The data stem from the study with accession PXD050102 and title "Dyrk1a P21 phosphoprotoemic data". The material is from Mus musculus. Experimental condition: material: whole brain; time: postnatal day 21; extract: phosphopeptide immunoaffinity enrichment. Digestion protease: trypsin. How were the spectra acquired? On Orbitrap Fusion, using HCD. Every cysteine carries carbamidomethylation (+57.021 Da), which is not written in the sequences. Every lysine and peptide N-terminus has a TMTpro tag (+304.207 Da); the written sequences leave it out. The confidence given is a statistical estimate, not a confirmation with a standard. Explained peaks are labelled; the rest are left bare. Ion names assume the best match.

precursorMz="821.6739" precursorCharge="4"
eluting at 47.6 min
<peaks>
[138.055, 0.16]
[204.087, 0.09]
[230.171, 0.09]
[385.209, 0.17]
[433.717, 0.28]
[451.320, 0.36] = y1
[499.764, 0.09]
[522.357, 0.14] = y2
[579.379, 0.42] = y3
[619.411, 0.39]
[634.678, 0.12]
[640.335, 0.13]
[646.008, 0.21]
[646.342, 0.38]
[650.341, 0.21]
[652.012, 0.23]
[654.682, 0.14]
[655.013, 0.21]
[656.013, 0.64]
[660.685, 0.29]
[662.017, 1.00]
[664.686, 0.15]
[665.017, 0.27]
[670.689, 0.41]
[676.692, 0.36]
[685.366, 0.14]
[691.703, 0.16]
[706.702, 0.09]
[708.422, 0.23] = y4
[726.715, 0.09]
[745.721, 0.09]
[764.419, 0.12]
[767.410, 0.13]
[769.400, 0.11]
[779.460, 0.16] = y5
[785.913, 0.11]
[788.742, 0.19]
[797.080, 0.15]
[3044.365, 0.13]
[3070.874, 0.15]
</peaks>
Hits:
- S(ph)KKES(ph)GEGAEAEGATAEGAK | about even
- SKKES(ph)GEGAEAEGAT(ph)AEGAK | less likely
- S(ph)KKESGEGAEAEGAT(ph)AEGAK | less likely
The peaks do not settle the modification site.
Organism: Mus musculus